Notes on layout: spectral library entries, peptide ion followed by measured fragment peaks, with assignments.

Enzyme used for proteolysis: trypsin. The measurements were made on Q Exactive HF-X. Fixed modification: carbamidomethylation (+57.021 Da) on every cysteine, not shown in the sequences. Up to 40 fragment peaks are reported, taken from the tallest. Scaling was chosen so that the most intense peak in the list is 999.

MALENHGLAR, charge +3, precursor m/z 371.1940
104.053	999	imm(M)
110.072	418	imm(H)
120.081	162	?
129.055	82	?
129.102	289	?
130.069	286	?
130.086	91	?
147.113	119	?
157.134	537	int AL-CO
159.092	104	?
175.090	552	a2
175.119	443	y1
185.128	290	int AL
203.085	188	b2
207.113	83	?
215.139	158	int LE-CO
243.134	109	int LE
246.156	110	y2
272.172	212	?
277.164	362	y5 2+
285.010	506	?
308.153	91	?
317.158	176	?
325.672	140	y6-NH3 2+
334.185	267	y6 2+
355.070	503	?
359.240	100	y3
381.189	152	?
389.701	302	y7-H2O 2+
390.194	186	y7-NH3 2+
398.706	212	y7 2+
416.261	789	y4
446.735	112	y8-NH3 2+
455.249	370	y8 2+
482.255	123	y9-NH3 2+
490.767	270	y9 2+
553.320	399	y5
667.364	463	y6
779.382	109	y7-NH3
796.406	472	y7
Assignment confidence: very strong